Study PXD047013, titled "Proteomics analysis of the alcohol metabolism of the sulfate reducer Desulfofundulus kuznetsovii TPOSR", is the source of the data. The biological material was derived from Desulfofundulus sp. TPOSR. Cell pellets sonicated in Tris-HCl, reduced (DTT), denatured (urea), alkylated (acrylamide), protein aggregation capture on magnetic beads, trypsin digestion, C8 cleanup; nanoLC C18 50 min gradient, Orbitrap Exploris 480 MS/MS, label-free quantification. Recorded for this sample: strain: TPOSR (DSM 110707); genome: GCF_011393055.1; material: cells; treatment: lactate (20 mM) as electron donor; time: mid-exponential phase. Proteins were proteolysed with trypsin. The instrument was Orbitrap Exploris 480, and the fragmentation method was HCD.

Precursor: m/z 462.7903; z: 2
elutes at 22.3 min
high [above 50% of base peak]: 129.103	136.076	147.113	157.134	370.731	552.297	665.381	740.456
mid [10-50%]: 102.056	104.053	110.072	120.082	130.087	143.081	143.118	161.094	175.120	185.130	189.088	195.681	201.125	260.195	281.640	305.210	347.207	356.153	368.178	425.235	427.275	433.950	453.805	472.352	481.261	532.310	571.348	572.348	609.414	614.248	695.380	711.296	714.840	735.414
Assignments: y1 +K at 147.11 | y2 +L at 260.20 | y4 +VI at 472.35 | y5 +H at 609.41 | y5^2 at 305.21 | y6 +M at 740.46 | y6^2 at 370.73 | y7^2 +L at 427.28 | b2 +AL at 185.13 | b5 +MHV at 552.30 | b6 +I at 665.38 | y1-H2O at 129.10 | y1-NH3 at 130.09 | a2 at 157.13 | internal-MHV at 368.18 | internal-LMHV at 481.26 | Imm-M at 104.05 | Imm-H at 110.07
Putative IDs:
* ALMHVILK	99%
Chemical formula: C43H77N11O9S
Monoisotopic mass: 923.5626 Da
Error: +3.7 ppm
Intensity explained: 57%
Bond coverage: 7 of 7
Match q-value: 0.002
Cleavage: one end was not made by the enzyme